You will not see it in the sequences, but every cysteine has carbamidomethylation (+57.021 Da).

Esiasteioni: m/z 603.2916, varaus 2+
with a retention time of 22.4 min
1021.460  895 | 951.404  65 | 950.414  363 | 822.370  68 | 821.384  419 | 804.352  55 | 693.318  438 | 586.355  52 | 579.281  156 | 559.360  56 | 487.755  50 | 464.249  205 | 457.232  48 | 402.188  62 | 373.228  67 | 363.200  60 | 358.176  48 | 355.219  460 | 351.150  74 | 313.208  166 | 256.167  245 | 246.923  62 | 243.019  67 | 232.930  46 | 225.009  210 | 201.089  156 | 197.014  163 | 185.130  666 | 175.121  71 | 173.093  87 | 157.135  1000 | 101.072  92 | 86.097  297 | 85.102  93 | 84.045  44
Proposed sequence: AIAEQNDTSTR
Confidence: 0.99
Matched intensity: 75% | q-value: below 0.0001 | Observed mass: 1204.569 Da
Fragment annotation:
84.045 → E-H2O immonium
86.097 → L/I immonium
101.072 → Q immonium
157.135 → a2
173.093 → int(AE-CO)
175.121 → y1
185.130 → b2
201.089 → int(AE)
256.167 → b3
363.200 → y3
402.188 → y7-H2O++
464.249 → y4
579.281 → y5
693.318 → y6
804.352 → y7-NH3
821.384 → y7
950.414 → y8
1021.460 → y9

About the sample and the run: Cleaved with trypsin. Spectra were acquired on Q Exactive.